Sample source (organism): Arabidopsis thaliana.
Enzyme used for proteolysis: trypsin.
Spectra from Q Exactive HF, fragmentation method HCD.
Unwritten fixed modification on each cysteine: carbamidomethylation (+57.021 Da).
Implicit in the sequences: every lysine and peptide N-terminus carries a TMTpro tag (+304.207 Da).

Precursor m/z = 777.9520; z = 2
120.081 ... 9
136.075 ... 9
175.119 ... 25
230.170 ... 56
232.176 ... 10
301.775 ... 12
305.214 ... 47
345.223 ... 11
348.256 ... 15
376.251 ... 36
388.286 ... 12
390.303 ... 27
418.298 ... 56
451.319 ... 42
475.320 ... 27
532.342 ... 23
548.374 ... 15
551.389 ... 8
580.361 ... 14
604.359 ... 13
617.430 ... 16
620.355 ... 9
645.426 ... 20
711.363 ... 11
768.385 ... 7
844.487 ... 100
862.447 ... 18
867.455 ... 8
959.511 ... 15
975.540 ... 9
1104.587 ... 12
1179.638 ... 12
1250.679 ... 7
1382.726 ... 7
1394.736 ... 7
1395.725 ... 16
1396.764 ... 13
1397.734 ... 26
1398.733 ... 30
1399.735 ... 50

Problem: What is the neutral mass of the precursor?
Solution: That works out to 1553.889 Da: (m/z − 1.00728) × 2.

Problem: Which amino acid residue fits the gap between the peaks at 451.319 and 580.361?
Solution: Measured gap 129.042 versus residue mass 129.043: a match to glutamate (E).

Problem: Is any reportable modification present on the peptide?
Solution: The answer is no.

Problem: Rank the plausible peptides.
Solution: AVEEELEK, 90%

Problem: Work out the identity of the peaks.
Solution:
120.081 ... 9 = ?
136.075 ... 9 = ?
175.119 ... 25 = ?
230.170 ... 56 = ?
232.176 ... 10 = ?
301.775 ... 12 = ?
305.214 ... 47 = whole tag
345.223 ... 11 = ?
348.256 ... 15 = a1+
376.251 ... 36 = b1+
388.286 ... 12 = ?
390.303 ... 27 = ?
418.298 ... 56 = ?
451.319 ... 42 = y1+
475.320 ... 27 = b2+
532.342 ... 23 = ?
548.374 ... 15 = ?
551.389 ... 8 = ?
580.361 ... 14 = y2+
604.359 ... 13 = b3+
617.430 ... 16 = ?
620.355 ... 9 = ?
645.426 ... 20 = ?
711.363 ... 11 = ?
768.385 ... 7 = ?
844.487 ... 100 = ?
862.447 ... 18 = b5+
867.455 ... 8 = ?
959.511 ... 15 = ?
975.540 ... 9 = ?
1104.587 ... 12 = ?
1179.638 ... 12 = y7+
1250.679 ... 7 = ?
1382.726 ... 7 = ?
1394.736 ... 7 = ?
1395.725 ... 16 = ?
1396.764 ... 13 = ?
1397.734 ... 26 = ?
1398.733 ... 30 = ?
1399.735 ... 50 = ?

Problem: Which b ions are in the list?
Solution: b1, b2, b3 and b5.